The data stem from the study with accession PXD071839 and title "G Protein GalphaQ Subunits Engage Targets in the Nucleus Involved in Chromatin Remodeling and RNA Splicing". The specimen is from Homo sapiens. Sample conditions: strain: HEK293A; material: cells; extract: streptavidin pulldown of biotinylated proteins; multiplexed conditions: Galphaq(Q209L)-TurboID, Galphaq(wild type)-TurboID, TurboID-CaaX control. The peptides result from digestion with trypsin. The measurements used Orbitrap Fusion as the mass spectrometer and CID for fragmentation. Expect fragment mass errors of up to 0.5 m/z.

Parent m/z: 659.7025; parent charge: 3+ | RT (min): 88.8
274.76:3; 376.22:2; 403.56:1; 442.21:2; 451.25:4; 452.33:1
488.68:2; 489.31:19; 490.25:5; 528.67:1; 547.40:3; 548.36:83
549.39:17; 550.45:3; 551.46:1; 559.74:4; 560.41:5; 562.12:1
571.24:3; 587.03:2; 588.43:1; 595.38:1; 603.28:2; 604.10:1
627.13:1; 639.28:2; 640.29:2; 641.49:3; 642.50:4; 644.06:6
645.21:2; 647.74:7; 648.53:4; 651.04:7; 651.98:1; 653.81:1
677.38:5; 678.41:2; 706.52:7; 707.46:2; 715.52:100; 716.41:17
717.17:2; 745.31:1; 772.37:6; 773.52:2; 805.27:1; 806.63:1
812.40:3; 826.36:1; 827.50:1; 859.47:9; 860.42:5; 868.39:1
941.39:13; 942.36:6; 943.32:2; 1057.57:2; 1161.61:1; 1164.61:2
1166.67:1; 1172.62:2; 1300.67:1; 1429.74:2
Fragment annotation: [(274.76, "y2(2+)"), (376.22, "b1"), (451.25, "y1"), (452.33, "y1 iso1"), (489.31, "b2"), (490.25, "b2 iso1"), (548.36, "y2"), (549.39, "y2 iso1"), (559.74, "y7(2+)"), (587.03, "b9(2+)"), (651.04, "b10(2+)"), (677.38, "y3"), (678.41, "y3 iso1"), (706.52, "b11-H2O(2+)"), (715.52, "b11(2+)"), (772.37, "b5"), (773.52, "b5 iso1"), (859.47, "b6"), (860.42, "b6 iso1"), (1057.57, "b8"), (1172.62, "b9"), (1300.67, "b10"), (1429.74, "b11")]
Putative peptide: (tmtpro)-AIPADSPTDQEPK(tmtpro) (confidence 99%)
Elemental formula: C74[13C]14H143N17[15N]4O29
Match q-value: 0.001
Protein match: Choline/ethanolamine transporter FLVCR1 (FLVCR1, Q9Y5Y0)
Position in protein: 531-543
Organism: Homo sapiens
Residues whose order the peaks leave open: P3-D5, P7-T8